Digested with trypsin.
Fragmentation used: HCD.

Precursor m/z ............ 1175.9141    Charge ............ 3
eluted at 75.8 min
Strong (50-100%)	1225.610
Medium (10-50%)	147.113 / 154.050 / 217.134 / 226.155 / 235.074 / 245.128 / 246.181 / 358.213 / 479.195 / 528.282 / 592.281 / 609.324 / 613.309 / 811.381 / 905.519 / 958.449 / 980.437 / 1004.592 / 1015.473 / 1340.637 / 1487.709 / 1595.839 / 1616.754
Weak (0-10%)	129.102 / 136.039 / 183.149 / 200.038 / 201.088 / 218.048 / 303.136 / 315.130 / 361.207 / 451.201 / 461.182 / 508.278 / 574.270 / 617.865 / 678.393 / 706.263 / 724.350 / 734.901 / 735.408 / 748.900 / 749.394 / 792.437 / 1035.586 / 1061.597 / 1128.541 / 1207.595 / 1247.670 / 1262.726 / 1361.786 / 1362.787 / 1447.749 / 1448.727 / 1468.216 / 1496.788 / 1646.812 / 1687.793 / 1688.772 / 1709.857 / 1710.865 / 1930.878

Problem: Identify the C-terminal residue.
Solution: Lysine, written K.

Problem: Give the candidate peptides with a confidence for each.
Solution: SM[Oxidation]PFLPKPQNLGGLVGGEAEFDPLGFSDTFDVK
Estimated probability: 99%

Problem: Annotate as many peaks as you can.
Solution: 147.113 (y(1)) | 246.181 (y(2)) | 361.207 (y(3)) | 508.278 (y(4)) | 609.324 (y(5)) | 724.350 (y(6)) | 811.381 (y(7)) | 958.449 (y(8)) | 1015.473 (y(9)) | 1128.541 (y(10)) | 1225.610 (y(11)) | 613.309 (y(11)^2) | 1340.637 (y(12)) | 1487.709 (y(13)) | 1616.754 (y(14)) | 1687.793 (y(15)) | 1930.878 (y(18)) | 235.074 (b(2)) | 479.195 (b(4)) | 592.281 (b(5)) | 1496.788 (b(14)) | 748.900 (b(14)^2) | 1595.839 (b(15)) | 129.102 (y(1)-18) | 1207.595 (y(11)-18) | 1710.865 (y(32)-18^2) | 461.182 (b(4)-18) | 528.282 (b(5)-64) | 574.270 (b(5)-18) | 451.201 (a(4)) | 201.088 (int(EA)) | 217.134 (int(PF-28)) | 226.155 (int(PK)) | 245.128 (int(PF)) | 315.130 (int(GGEA)) | 358.213 (int(PFL)) | 678.393 (int(PKPQNL))

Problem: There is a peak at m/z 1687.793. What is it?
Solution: The peak at m/z 1687.793 is y(15): the last 15 residues (AEFDPLGFSDTFDVK), charge 1+.

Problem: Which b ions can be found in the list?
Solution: b2, b4, b5, b14 and b15.

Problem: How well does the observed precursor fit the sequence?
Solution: Computed m/z 1175.9131, giving +0.9 ppm error.